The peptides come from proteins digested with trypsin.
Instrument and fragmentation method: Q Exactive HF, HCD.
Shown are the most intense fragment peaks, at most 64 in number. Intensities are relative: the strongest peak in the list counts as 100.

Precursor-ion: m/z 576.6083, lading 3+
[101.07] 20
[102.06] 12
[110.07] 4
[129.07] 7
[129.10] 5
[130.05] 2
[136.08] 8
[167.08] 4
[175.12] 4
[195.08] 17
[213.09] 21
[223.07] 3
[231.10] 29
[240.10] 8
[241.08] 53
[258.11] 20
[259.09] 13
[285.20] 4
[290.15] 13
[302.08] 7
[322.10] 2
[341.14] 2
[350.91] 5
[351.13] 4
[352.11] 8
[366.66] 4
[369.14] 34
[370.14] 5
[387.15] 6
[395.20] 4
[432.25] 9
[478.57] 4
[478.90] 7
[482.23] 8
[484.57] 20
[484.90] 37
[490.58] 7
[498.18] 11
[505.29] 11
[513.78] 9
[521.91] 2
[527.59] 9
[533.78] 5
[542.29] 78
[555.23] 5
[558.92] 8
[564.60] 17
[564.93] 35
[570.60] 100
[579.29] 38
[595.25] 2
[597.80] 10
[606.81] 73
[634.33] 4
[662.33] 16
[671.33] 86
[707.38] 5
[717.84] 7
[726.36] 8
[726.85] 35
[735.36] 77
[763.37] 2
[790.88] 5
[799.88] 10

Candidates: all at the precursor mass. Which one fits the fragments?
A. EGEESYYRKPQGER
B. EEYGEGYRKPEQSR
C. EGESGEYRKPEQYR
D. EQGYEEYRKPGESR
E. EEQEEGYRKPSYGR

The answer is E, EEQEEGYRKPSYGR.

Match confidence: good
Fragment annotation: imm(Q) (101.07); a1 (102.06); imm(Y) (136.08); y1 (175.12); a2 (231.10); internal EQ-H2O (240.10); b2-H2O (241.08); internal EQ (258.11); b2 (259.09); internal RK (285.20); y5++ (290.15); b3-H2O (369.14); b3 (387.15); y3 (395.20); y7++ (432.25); y4 (482.23); y12+++ (490.58); b4-H2O (498.18); internal GYRK (505.29); y8++ (513.78); y9-NH3++ (533.78); y9++ (542.29); precursor-H2O+++ (570.60); y5 (579.29); y10-H2O++ (597.80); y10++ (606.81); y11-H2O++ (662.33); y11++ (671.33); y6 (707.38); y12-H2O++ (726.36); y12-NH3++ (726.85); y12++ (735.36); y13-H2O++ (790.88); y13++ (799.88)